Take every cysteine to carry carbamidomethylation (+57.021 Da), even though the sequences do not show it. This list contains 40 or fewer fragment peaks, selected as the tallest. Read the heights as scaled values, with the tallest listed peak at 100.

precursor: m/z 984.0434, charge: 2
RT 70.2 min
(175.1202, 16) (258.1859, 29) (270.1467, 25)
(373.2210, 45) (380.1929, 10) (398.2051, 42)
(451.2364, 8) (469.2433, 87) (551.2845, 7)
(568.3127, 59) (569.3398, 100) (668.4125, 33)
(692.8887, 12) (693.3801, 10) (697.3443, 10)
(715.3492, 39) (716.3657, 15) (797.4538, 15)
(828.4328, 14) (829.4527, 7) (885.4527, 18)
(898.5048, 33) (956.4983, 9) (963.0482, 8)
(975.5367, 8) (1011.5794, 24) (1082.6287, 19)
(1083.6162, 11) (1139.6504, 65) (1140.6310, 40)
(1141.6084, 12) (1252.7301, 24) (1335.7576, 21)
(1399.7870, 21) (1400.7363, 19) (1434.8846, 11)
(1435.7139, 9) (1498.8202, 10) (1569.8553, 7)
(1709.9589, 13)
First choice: [+27.9949]-LQQAVM[+15.9949]LGALTEVPVPTR
Match probability: 0.90
PTMs: formylation on the N-terminus and oxidation on M6 | Molecular formula: C86H147N23O27S | Mass error: +8.4 ppm | Intensity explained: 78% | Bond coverage: 14 of 17 | Order not shown by the fragments: L1-Q2, P14-V15, P16-T17
Peak assignments: 175.1202 -> y1, 373.2210 -> y3, 569.3398 -> y5, 668.4125 -> y6, 797.4538 -> y7, 898.5048 -> y8, 1011.5794 -> y9, 1082.6287 -> y10, 1139.6504 -> y11, 1252.7301 -> y12, 1399.7870 -> y13, 1498.8202 -> y14, 1569.8553 -> y15, 270.1467 -> b2, 398.2051 -> b3, 469.2433 -> b4, 568.3127 -> b5, 715.3492 -> b6, 828.4328 -> b7, 885.4527 -> b8, 956.4983 -> b9, 380.1929 -> b3-H2O, 451.2364 -> b4-H2O, 551.2845 -> b5-NH3, 697.3443 -> b6-H2O, 975.5367 -> prec-NH3 2+

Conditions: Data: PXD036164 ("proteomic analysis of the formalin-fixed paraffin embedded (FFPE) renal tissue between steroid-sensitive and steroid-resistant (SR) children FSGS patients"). Origin (species): Homo sapiens. Conditions of this sample: material: kidney biopsy, formalin-fixed paraffin-embedded; clinical group: focal segmental glomerulosclerosis (children). Enzyme: trypsin. Spectra were recorded on Q Exactive HF using HCD fragmentation.